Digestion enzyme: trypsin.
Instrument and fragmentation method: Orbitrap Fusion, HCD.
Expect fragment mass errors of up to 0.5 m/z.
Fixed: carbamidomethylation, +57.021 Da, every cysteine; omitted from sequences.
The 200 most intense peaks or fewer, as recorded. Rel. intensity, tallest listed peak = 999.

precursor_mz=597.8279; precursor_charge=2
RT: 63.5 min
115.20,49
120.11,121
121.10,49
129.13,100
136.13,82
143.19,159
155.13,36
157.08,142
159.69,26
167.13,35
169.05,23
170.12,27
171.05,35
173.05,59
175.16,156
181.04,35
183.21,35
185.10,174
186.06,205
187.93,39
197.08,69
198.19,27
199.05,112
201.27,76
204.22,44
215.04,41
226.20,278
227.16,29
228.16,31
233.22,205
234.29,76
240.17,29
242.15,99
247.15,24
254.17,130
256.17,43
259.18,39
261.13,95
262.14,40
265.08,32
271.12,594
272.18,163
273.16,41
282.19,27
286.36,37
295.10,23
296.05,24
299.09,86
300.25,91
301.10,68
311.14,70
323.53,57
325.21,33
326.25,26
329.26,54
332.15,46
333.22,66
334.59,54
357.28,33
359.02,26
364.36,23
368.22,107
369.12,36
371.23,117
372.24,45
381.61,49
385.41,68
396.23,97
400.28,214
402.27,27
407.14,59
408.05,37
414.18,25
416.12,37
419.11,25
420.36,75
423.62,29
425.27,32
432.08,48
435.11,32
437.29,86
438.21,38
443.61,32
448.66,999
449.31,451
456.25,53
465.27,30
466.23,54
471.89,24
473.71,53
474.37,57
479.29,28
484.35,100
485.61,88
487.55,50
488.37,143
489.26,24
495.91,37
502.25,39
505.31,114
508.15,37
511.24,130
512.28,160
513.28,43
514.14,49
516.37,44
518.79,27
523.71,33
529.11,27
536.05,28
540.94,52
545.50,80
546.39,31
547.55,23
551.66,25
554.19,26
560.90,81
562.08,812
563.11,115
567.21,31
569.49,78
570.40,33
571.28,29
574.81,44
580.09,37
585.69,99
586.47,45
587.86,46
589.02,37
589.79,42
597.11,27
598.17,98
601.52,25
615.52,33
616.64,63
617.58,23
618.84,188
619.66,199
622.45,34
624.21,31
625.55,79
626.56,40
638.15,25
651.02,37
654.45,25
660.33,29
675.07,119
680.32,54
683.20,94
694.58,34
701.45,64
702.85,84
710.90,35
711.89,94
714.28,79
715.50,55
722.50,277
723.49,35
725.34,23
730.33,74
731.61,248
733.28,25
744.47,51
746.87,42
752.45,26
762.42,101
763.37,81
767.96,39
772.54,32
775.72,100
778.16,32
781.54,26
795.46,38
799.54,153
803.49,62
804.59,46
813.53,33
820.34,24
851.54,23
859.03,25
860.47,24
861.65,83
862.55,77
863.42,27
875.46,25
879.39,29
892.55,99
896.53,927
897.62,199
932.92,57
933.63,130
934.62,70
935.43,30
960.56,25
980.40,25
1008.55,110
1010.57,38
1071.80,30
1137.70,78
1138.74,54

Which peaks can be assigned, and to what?
y1 +R at 175.16, y4 +ALD at 474.37, y7 +PID at 799.54, y7++ at 400.28, y8 +P at 896.53, y8++ at 448.66, y9++ +L at 505.31, y11 +AG at 1137.70, b2 +GA at 129.13, b3 +G at 186.06, b4 +L at 299.09, b5 +P at 396.23, y1-H2O at 157.08, a4 at 271.12, a5 at 368.22, y8 13C at 897.62, y11 13C at 1138.74

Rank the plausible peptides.
GAGLPPIDALDR
Match probability: 99%
Runners-up: -

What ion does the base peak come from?
At m/z 448.66 the ion is y8++, which denotes the last 8 residues (PPIDALDR), charge 2+.